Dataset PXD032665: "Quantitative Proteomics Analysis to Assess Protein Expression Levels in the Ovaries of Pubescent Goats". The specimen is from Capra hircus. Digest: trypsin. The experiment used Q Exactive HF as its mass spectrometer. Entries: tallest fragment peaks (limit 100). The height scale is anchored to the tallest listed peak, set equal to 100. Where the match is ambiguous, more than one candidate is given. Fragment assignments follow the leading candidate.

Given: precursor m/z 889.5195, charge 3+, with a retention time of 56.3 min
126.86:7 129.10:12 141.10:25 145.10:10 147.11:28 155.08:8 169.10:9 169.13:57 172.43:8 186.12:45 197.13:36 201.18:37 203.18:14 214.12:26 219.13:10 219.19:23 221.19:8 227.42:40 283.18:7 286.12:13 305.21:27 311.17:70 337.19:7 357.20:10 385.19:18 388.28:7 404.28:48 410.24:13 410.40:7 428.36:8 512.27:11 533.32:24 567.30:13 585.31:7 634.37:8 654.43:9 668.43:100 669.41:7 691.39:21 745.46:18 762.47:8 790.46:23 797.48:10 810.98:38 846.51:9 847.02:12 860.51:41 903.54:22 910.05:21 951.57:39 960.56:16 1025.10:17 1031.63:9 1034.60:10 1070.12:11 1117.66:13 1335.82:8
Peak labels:
219.13 y2
286.12 int. PGM
305.21 intact tag
311.17 int. PVN
385.19 int. PGMV
404.28 b1
410.24 int. PVNV
512.27 y5-NH3
533.32 b2
585.31 int. PGMVVT
634.37 b3
668.43 b7++
691.39 b4
745.46 b9++
762.47 a5
790.46 b5
810.98 b10++
860.51 b11++
903.54 b6
910.05 b12++
951.57 b13-H2O++
960.56 b13++
1025.10 b14-H2O++
Best hit: (itraq8)-VETGVLK(itraq8)PGMVVTFAPVNVT
Est. probability: 99%
Mods: an iTRAQ 8-plex tag on the N-terminus and an iTRAQ 8-plex tag on K7; Share of listed intensity explained: 53%; Cleavages seen: 13 of 19; Protein: Elongation factor 1-alpha (EEF1A1, A0A452E2H7); Taxon: Capra hircus; Observed mass: 2665.537 Da; Termini: one end was not made by the enzyme; Residues the ladder does not order: P8-G9, F14-N18, V19-T20